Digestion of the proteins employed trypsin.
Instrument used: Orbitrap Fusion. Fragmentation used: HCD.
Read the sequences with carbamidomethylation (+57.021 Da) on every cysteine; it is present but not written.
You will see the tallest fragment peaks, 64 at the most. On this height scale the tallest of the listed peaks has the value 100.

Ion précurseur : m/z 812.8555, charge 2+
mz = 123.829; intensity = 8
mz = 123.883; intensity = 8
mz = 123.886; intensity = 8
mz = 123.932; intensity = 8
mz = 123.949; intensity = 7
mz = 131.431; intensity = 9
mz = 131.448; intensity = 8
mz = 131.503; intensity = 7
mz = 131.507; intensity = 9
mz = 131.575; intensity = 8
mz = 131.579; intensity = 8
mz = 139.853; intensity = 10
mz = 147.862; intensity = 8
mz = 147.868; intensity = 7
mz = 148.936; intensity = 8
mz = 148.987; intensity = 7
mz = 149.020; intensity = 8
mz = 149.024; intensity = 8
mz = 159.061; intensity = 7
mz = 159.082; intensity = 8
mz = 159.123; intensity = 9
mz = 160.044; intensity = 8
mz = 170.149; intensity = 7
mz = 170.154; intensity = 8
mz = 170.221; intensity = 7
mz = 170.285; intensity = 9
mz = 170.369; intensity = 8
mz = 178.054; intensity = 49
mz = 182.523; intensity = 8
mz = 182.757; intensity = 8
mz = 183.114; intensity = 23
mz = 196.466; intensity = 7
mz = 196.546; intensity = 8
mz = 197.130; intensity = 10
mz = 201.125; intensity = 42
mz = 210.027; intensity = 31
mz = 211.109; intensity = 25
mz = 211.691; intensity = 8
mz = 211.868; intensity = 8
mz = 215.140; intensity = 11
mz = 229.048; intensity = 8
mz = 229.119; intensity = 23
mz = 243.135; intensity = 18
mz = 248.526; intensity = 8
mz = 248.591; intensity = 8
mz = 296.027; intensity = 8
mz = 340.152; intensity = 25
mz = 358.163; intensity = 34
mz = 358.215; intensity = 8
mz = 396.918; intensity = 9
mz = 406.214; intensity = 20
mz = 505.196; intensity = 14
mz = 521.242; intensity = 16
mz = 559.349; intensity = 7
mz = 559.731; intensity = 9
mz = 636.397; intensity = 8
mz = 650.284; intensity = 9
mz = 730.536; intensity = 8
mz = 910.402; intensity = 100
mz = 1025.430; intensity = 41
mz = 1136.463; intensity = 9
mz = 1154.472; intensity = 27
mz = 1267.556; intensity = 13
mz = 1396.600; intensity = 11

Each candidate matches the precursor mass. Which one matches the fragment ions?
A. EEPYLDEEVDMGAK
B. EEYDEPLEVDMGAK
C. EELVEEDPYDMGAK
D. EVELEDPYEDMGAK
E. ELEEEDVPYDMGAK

D. Number of matched b and y ions: 2 for A, 2 for B, 4 for C, 10 for D and 3 for E.

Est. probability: 99%
Peak identities: a2 = 201.125; b2-H2O = 211.109; int. EL-CO = 215.140; b2 = 229.119; int. EL = 243.135; b3-H2O = 340.152; b3 = 358.163; y4 = 406.214; int. EDPY = 505.196; y5 = 521.242; y6 = 650.284; y8 = 910.402; y9 = 1025.430; y10-H2O = 1136.463; y10 = 1154.472; y11 = 1267.556; y12 = 1396.600